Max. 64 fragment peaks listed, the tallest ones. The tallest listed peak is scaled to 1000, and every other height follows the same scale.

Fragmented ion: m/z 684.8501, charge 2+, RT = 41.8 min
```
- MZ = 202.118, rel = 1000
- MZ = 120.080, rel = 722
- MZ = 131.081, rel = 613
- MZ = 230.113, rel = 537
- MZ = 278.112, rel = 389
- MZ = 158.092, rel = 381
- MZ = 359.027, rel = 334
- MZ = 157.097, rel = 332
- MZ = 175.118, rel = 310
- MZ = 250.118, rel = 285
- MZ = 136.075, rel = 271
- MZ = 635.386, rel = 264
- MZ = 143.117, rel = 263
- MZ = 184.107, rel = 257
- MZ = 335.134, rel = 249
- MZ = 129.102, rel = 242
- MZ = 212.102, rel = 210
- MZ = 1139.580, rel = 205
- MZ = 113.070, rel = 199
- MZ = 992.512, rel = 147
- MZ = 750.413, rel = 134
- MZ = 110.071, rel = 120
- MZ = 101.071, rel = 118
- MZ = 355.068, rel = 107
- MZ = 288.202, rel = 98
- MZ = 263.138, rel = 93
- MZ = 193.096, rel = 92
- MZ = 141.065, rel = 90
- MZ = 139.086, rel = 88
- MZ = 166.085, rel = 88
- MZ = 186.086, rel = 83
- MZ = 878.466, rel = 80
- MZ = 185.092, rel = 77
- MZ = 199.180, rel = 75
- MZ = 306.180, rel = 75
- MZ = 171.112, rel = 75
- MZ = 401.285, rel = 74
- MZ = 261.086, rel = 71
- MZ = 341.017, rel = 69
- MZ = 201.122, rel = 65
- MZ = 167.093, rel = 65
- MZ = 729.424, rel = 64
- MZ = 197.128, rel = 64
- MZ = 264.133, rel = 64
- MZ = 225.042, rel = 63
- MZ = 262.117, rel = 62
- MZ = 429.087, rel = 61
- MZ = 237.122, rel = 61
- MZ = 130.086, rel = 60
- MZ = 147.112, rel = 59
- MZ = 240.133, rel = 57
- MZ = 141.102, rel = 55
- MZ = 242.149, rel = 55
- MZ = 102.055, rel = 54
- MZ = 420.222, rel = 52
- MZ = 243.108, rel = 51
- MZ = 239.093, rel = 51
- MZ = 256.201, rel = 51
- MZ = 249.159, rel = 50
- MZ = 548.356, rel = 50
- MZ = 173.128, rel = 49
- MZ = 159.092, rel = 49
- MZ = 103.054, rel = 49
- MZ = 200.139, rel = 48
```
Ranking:
1) [Carbamidomethyl]-TAFNQDSFLLR	65%
Peak identities: Q immonium at 101.071 | F immonium at 120.080 | a1 at 131.081 | y1-17 at 158.092 | y1 at 175.118 | a2 at 202.118 | b2-18 at 212.102 | b2 at 230.113 | int(NQ) at 243.108 | int(FN) at 262.117 | y2 at 288.202 | y3 at 401.285 | y4 at 548.356 | y5 at 635.386 | y6 at 750.413 | y7 at 878.466 | y8 at 992.512 | y9 at 1139.580

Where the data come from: The peptides come from proteins digested with trypsin. Ion dissociation was performed by HCD.